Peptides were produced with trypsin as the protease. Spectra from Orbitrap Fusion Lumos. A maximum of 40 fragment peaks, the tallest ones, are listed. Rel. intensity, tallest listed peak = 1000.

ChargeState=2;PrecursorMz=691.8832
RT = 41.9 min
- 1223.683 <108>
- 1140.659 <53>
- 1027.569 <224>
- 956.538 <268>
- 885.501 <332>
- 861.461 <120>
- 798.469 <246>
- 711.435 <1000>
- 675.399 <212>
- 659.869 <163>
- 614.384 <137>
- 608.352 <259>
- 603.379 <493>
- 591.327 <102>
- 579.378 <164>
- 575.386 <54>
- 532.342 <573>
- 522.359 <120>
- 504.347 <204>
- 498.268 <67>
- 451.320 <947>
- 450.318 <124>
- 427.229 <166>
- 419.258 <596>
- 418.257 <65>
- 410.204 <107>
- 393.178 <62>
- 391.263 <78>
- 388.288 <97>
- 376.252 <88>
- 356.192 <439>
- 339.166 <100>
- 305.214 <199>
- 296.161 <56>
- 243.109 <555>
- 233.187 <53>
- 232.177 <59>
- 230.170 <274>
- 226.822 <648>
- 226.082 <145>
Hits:
#1 NQLAASSPYK(tmtpro): 99%
Modified residues: a TMTpro tag on K10
Explained intensity: 51%
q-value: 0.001
Fragment matches:
  451.320 y1
  614.384 y2
  711.435 y3
  798.469 y4
  885.501 y5
  956.538 y6
  1027.569 y7
  1140.659 y8
  243.109 b2
  356.192 b3
  427.229 b4
  498.268 b5
  226.082 b2-NH3
  339.166 b3-NH3
  410.204 b4-NH3
  305.214 cleaved tag